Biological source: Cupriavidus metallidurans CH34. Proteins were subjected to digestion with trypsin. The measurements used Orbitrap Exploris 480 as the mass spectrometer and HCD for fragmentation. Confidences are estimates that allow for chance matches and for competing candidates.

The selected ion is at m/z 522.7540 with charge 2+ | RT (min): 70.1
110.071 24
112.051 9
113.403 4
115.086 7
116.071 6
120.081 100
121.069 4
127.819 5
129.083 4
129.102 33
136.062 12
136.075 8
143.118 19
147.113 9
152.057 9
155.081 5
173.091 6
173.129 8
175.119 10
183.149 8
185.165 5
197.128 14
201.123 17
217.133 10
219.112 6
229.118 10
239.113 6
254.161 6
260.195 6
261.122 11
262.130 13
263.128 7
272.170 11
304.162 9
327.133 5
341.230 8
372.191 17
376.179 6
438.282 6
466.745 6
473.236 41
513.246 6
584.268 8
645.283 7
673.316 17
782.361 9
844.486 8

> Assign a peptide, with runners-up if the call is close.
{"(-17.03)-QLFAEPNDK": "98%"}

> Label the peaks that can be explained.
120.081 -> immonium F | 129.102 -> y1-H2O | 147.113 -> y1 | 197.128 -> a2 | 372.191 -> b3 | 376.179 -> y3 | 473.236 -> y4 | 584.268 -> y5-H2O | 673.316 -> y6

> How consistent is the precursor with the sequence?
The error is +1.0 ppm relative to the theoretical m/z of 522.7535.

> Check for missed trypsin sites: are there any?
Count: 0.